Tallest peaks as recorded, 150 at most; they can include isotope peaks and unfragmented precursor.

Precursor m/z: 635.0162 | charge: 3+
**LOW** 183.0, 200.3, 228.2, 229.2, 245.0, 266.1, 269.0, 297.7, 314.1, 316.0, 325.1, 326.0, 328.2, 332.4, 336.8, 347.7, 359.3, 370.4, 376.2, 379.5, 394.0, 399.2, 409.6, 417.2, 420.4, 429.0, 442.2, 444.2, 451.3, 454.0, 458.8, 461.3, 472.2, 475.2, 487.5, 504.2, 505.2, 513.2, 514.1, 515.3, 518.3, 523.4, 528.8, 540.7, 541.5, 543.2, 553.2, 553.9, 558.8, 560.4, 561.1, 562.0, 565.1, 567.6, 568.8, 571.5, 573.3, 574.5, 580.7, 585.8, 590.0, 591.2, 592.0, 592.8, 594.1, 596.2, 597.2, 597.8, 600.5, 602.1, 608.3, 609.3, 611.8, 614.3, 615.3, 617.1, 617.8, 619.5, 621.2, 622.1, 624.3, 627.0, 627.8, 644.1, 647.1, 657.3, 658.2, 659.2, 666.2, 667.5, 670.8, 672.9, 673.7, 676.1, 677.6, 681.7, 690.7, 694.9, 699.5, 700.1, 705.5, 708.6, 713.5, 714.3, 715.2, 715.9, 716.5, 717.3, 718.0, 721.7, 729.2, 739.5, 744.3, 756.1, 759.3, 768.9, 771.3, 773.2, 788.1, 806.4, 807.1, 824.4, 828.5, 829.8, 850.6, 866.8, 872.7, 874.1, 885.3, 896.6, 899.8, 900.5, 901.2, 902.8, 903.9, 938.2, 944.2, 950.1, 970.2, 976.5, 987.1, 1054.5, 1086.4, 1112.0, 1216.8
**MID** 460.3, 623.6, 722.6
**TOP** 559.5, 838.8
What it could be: {"NLPM[Oxidation]SVTDIVK[TMT6plex]PGMR": "very likely, 90%"}
Precursor mass error: -0.1 ppm; Cleavages seen: 3 of 14; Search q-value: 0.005; Source protein: DnaJ homolog subfamily B member 4 (Dnajb4, Q9D832)
Matched peaks:
mz,ion
200.3,a2
460.3,y4
461.3,y4 13C
559.5,y13+++ or b5
623.6,y9++
722.6,b11++
838.8,y13++

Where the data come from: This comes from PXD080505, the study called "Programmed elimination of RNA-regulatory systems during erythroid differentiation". The study covers Homo sapiens and Mus musculus. The protease here was trypsin. Fragmentation type: CID. MS2 resolution: low (0.5 m/z tolerance).